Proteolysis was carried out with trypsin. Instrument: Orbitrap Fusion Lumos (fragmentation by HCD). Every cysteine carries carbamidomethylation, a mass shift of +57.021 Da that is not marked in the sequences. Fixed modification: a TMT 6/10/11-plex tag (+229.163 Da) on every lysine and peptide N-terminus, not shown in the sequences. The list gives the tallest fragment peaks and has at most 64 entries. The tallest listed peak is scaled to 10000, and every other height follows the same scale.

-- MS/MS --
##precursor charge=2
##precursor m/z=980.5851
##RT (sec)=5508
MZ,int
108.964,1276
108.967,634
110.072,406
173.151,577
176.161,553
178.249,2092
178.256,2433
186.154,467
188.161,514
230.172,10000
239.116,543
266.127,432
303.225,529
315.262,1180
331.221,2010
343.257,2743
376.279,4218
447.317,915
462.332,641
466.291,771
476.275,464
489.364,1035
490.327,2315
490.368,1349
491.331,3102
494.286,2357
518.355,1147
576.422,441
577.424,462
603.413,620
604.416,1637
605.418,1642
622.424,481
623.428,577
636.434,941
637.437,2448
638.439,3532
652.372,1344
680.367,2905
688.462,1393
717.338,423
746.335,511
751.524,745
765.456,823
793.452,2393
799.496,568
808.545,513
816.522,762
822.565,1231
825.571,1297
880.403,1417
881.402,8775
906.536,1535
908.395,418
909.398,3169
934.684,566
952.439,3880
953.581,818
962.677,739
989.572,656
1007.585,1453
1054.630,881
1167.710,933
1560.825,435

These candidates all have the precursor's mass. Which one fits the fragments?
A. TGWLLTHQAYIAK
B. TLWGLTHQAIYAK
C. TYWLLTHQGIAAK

Choice C, TYWLLTHQGIAAK. Counting the matched b and y ions gives 3 for A, 3 for B and 14 for C.

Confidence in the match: almost certain, 99%
Ion assignments: 110.072 = H immonium, 230.172 = tag ion, 303.225 = a1, 331.221 = b1, 376.279 = y1, 447.317 = y2, 466.291 = a2, 476.275 = b2-H2O, 494.286 = b2, 518.355 = y3, 652.372 = a3, 680.367 = b3, 688.462 = y5, 765.456 = a4, 793.452 = b4, 799.496 = y6-NH3, 816.522 = y6, 906.536 = b5, 953.581 = y7, 989.572 = b6-H2O, 1007.585 = b6, 1054.630 = y8, 1167.710 = y9